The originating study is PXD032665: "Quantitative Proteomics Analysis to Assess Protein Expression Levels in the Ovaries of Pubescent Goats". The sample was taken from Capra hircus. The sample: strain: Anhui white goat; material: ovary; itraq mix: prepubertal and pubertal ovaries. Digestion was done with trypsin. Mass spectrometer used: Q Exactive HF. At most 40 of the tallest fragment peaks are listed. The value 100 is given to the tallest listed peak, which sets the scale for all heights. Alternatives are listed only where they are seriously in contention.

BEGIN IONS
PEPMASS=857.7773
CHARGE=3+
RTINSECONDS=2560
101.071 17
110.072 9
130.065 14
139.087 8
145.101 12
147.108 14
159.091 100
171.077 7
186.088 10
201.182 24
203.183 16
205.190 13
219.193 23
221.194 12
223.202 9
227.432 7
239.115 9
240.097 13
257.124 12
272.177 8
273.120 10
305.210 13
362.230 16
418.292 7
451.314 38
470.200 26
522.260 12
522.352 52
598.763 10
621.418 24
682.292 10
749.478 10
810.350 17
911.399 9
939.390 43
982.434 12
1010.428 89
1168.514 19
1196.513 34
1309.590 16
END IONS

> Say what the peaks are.
451.31 = y(1) +K[iTRAQ8plex]; 522.35 = y(2) +A; 621.42 = y(3) +V; 749.48 = y(4) +Q; 362.23 = b(1) +[iTRAQ8plex]-G; 522.26 = b(2) +C[Carbamidomethyl]; 682.29 = b(3) +C[Carbamidomethyl]; 810.35 = b(4) +Q; 939.39 = b(5) +E; 1010.43 = b(6) +A; 1196.51 = b(7) +W; 1309.59 = b(8) +I; 911.40 = a(5); 982.43 = a(6); 1168.51 = a(7); 186.09 = GQ internal; 257.12 = QQ internal; 101.07 = Imm-Q; 159.09 = Imm-W; 305.21 = tag ion

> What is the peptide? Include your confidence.
[iTRAQ8plex]-GC[Carbamidomethyl]C[Carbamidomethyl]QEAWILSGQQQVAK[iTRAQ8plex] 99%

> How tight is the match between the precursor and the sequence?
Calculated m/z: 857.7804; error: -3.7 ppm.

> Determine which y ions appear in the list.
y1, y2, y3 and y4.